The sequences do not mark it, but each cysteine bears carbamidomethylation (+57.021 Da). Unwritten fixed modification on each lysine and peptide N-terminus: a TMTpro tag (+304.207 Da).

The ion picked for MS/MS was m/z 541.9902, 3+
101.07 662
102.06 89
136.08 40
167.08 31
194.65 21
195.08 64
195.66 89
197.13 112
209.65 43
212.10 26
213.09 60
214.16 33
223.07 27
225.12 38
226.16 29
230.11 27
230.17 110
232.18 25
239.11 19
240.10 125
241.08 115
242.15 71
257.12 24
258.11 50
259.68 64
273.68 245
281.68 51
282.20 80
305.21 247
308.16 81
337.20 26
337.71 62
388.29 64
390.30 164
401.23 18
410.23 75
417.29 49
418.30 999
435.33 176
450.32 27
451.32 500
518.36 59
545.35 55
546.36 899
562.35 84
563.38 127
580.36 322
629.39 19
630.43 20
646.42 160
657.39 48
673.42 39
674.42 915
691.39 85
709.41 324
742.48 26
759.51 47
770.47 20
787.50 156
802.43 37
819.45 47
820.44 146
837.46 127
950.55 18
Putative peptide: LQQLQEEK [possible]; else IQQLQEEK [possible]
Precursor neutral mass: 1622.949 Da
Assigned peaks, taking the likeliest candidate: b1 418.30 | b3 674.42 | b2 546.36 | immonium Q 101.07 | y1 451.32 | y3 709.41 | y2 580.36 | tag ion 305.21 | a1 390.30 | a3 646.42 | b4 787.50 | y4-NH3 820.44 | y4 837.46 | int QE-H2O 240.10 | immonium E 102.06 | y3-H2O 691.39 | y2-H2O 562.35 | y4-H2O++ 410.23 | int QL 242.15 | a2 518.36 | y2-H2O++ 281.68 | int QE 258.11 | b3-NH3 657.39 | a4 759.51 | y4-H2O 819.45 | int QL-CO 214.16 | y1++ 226.16 | int QE-CO 230.11 | int QQ 257.12 | b4-NH3 770.47 | y5 950.55

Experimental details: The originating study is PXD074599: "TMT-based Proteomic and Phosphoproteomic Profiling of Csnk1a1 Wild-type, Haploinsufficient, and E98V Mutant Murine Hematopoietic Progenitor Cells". Source species: Mus musculus. Experimental condition: material: hematopoietic progenitor cells; extract: total proteome; mixed genotypes: Csnk1a1 wild type, heterozygous floxed, haploinsufficient, E98V mutant; fraction: 28. The peptides come from proteins digested with trypsin. Instrument used: Orbitrap Exploris 480. Fragmentation used: HCD.